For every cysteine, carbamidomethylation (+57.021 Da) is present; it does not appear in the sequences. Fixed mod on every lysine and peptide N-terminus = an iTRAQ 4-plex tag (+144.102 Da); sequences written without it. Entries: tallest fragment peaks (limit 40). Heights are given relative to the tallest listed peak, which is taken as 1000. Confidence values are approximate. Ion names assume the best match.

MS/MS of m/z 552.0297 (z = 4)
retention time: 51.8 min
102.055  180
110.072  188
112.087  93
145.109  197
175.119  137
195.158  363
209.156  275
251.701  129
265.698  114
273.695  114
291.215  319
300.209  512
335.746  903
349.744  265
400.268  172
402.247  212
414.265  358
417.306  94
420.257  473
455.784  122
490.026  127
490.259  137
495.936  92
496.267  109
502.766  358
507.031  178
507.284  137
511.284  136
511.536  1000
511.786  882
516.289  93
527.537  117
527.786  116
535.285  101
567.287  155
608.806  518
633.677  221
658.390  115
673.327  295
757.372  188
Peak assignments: 300.209 is b3-H3PO4++, 420.257 is y2, 414.265 is b5-H3PO4++, 502.766 is y7++, 291.215 is y1, 209.156 is b1++, 349.744 is b4-H3PO4++, 402.247 is y2-H2O, 145.109 is intact tag, 102.055 is E immonium, 567.287 is y8++, 527.537 is parent-H3PO4++++, 527.786 is parent-H3PO4++++ isotope, 265.698 is b2++, 535.285 is y3, 417.306 is b1, 112.087 is R-NH3 immonium
Candidates, best first:
1) KIS(+79.97)VEM(+15.99)EGQRQDEK (confidence 99%)
Modified residues: phosphorylation on S3 and oxidation on M6
Formula: C80[13C]9H154N24[15N]3O33PS
Monoisotopic mass: 2204.0874 Da
Share of listed intensity explained: 38%
Bonds covered: 7 of 13
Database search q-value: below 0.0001
Taxon: Mus musculus
Measured neutral mass: 2204.090 Da
Order not shown by the fragments: S3-M6, G8-Q11

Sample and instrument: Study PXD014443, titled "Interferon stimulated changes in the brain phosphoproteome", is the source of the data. Organism: Mus musculus. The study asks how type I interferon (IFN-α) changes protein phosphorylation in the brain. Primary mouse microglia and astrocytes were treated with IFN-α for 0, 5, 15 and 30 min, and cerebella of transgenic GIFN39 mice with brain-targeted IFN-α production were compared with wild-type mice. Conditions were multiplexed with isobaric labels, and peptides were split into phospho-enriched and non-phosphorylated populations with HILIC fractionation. Sample details: material: primary astrocytes; extract: singly phosphorylated peptides; fraction: 2. Digestion was done with trypsin. Instrument | Q Exactive.